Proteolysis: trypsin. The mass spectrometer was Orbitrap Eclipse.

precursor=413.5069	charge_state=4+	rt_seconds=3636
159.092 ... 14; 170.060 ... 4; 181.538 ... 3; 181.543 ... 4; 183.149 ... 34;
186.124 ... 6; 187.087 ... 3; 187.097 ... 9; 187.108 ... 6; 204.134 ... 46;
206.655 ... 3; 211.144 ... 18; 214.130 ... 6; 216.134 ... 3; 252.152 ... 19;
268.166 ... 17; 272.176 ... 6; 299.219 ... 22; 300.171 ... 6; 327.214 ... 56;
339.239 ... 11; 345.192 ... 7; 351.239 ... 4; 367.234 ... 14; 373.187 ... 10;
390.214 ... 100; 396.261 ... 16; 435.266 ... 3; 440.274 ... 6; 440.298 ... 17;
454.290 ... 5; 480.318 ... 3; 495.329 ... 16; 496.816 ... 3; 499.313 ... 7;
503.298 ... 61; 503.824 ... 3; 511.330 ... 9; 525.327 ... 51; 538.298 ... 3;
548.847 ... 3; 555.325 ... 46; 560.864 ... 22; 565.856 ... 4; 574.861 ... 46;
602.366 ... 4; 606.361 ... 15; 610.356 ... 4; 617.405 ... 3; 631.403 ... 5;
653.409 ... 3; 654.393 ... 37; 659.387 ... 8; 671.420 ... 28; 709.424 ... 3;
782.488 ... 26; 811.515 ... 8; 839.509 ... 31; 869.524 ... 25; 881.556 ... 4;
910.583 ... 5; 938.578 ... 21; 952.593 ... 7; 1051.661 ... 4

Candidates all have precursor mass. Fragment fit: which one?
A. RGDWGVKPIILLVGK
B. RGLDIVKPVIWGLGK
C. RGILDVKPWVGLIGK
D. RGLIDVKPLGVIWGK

D, i.e. RGLIDVKPLGVIWGK. Matched ions (b and y): 2 for A, 11 for B, 13 for C and 22 for D.

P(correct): 99%
Peaks accounted for: imm(W) = 159.092, int PL-28 = 183.149, y2-18 = 186.124, y3-17^2 = 187.097, y2-17 = 187.108, y2 = 204.134, int PL = 211.144, b2 = 214.130, y4^2 = 252.152, int PLG = 268.166, int IW-28 = 272.176, a3 = 299.219, int IW = 300.171, b3 = 327.214, int KPL = 339.239, int PLGV = 367.234, y3-17 = 373.187, y3 = 390.214, int KPLG = 396.261, y8^2 = 435.266, b8^2 = 440.274, b4 = 440.298, int PLGVI = 480.318, b9^2 = 496.816, y9^2 = 499.313, y4 = 503.298, b10^2 = 525.327, b5-17 = 538.298, y10^2 = 548.847, b5 = 555.325, b11-18^2 = 565.856, b11^2 = 574.861, y5 = 602.366, y11^2 = 606.361, b12^2 = 631.403, b6 = 654.393, y6 = 659.387, b7 = 782.488, y8 = 869.524